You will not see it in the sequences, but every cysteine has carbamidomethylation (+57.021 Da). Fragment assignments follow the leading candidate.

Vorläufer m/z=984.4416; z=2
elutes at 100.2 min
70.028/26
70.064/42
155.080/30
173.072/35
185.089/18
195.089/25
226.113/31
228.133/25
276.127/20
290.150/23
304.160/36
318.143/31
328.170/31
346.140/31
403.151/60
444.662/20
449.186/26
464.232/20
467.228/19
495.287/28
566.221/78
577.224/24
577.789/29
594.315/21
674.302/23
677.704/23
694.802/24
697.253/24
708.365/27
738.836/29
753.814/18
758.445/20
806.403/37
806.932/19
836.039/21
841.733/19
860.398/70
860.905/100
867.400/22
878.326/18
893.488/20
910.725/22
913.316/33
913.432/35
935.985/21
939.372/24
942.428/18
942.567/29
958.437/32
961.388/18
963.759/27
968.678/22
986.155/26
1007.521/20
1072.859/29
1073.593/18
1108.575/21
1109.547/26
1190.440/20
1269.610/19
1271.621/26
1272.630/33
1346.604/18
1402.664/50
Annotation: 304.160 y(2) +ER | 467.228 y(3) +Y | 708.365 y(5) +QL | 1007.521 y(8) +DLA | 1108.575 y(9) +T | 1271.621 y(10) +Y | 1402.664 y(11) +M | 860.398 y(14)^2 +PGY | 346.140 b(3) +[Formyl]-GYP | 566.221 b(5) +GY | 697.253 b(6) +M | 961.388 b(8) +YT | 318.143 a(3) | 449.186 internal-PGYM | 70.064 imm P | 860.905 y(14)^2+i | 1272.630 y(10)+i
Possible sequences:
  [Formyl]-GYPGYMYTDLAQLYER	90%
Formula: C90H126N20O28S
Monoisotopic mass: 1966.8771 Da
Error: -4.3 ppm
Matched intensity: 36%
Bond coverage: 9 of 15
Stretches of unproven order: G1-Y2, G4-Y5, D9-A11, Q12-L13, E15-R16

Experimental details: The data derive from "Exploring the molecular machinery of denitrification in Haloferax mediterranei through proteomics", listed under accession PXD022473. Taxon: Haloferax mediterranei ATCC 33500. The sample: strain: R-4 (ATCC 33500); material: membrane fraction (detergent micelles); genotype: wild type; treatment: anaerobic with 50 mM nitrate (denitrifying); time: 6 days anaerobic incubation; medium: 20% salt water with 0.5% yeast extract; extract: Triton X-100 solubilised membrane proteins; method: reversed-phase peptide LC, positive ESI QTOF, Auto MS/MS. The enzyme used for digestion was trypsin. Fragment ions were generated by CID.